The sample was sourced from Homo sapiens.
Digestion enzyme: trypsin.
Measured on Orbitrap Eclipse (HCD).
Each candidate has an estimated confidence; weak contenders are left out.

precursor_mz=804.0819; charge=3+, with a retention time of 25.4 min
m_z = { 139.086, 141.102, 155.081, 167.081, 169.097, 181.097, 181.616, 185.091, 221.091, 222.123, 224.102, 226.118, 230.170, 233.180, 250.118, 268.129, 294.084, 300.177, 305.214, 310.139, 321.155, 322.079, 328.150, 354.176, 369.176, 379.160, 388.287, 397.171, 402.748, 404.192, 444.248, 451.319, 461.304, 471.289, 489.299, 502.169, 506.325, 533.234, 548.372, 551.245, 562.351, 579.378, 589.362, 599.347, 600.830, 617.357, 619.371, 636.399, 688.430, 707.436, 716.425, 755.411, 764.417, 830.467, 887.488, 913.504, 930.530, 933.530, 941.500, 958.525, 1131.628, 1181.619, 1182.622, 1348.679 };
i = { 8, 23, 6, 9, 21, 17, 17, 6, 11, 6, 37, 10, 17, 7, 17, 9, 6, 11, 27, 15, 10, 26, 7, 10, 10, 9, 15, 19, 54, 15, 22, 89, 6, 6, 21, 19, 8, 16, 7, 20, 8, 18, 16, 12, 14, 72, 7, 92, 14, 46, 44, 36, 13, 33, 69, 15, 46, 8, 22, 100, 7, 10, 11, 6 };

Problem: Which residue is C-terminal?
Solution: Lysine, symbol K.

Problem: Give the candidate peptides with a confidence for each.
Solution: [+304.2071]-PSQVNGAPGS[+79.9663]PTEPAGQK[+304.2071]
Posterior probability: 98%

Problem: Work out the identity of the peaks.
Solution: 141.102: internal AP-CO; 155.081: internal PG; 169.097: internal AP; 226.118: internal GAP; 305.214: whole tag; 310.139: internal PTE-H2O; 322.079: internal PGS[+79.9663]; 328.150: internal PTE; 354.176: internal PAGQ; 402.748: y5++; 451.319: y1+; 461.304: a2+; 471.289: b2-H2O+; 489.299: b2+; 562.351: y2-NH3+; 579.378: y2+; 589.362: a3+; 599.347: b3-H2O+; 600.830: y9-H3PO4++; 617.357: b3+; 619.371: y3-NH3+; 636.399: y3+; 688.430: a4+; 707.436: y4+; 716.425: b4+; 830.467: b5+; 887.488: b6+; 930.530: a7+; 933.530: y6+; 941.500: b7-NH3+; 958.525: b7+; 1131.628: y8+; 1181.619: b10-H3PO4+; 1182.622: b10-H3PO4+ iso1